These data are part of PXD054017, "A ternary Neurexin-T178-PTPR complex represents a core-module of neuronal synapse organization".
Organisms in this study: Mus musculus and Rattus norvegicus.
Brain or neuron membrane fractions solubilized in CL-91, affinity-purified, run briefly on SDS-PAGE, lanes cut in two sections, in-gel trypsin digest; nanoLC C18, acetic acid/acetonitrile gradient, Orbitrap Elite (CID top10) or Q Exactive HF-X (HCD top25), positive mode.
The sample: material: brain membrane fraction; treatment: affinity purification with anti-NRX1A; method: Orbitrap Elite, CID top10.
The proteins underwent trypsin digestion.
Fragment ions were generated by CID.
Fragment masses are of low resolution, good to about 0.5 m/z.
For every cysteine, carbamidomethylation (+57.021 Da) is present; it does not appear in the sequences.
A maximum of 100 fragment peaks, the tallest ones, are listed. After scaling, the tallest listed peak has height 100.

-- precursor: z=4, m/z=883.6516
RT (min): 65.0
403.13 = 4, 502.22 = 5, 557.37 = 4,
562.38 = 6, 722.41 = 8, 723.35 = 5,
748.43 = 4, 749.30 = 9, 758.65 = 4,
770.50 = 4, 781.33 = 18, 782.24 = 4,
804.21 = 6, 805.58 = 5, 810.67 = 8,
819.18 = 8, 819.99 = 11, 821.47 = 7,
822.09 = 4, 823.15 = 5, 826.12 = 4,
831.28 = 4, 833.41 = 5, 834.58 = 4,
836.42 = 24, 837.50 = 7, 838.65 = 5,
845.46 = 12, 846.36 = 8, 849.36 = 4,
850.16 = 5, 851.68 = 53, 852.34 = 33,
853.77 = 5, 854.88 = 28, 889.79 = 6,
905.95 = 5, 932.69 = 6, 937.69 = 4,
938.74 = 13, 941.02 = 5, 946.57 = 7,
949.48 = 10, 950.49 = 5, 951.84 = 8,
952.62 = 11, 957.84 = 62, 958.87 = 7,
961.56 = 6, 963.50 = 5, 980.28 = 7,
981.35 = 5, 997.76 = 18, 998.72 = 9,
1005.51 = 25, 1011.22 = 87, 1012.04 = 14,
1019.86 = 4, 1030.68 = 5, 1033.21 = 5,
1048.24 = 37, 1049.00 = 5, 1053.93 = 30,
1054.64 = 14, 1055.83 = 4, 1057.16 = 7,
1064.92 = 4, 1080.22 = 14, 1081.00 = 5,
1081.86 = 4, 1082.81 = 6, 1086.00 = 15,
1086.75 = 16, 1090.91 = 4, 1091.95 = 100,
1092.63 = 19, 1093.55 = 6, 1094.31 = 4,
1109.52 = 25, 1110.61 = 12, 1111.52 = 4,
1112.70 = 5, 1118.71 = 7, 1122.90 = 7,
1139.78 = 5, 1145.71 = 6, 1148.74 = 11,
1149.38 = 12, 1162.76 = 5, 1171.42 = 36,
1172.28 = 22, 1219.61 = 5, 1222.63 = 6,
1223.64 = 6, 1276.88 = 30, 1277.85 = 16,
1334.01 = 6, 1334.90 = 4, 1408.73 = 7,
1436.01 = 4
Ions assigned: 562.38 y4; 722.41 y5; 836.42 y6; 949.48 y7; 1109.52 y8; 1222.63 y9; 997.76 y15++; 1171.42 y18++; 781.33 y18+++; 1276.88 y20++; 851.68 y20+++; 957.84 y23+++; 1011.22 y24+++; 1091.95 y26+++; 502.22 b4; 980.28 b8; 938.74 y22+++ or y14-NH3++; 1053.93 y16++ or y25+++; 723.35 y5 M+1; 837.50 y6 M+1; 950.49 y7 M+1; 981.35 b8 M+1; 1110.61 y8 M+1
Putative IDs:
1) VCNQCGFNPNPHLTQVKEWLCLNCQMQR, probability 99%
Modified residues: only the fixed ones; Calculated monoisotopic mass: 3530.5887 Da; Error: -3.2 ppm; Explained intensity: 47%; Bond coverage: 12 of 27; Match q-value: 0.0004; Order taken from the database: V1-C2, N3-Q4, G6-N8, P9-N10, P11-L13, T14-W19, Q25-R28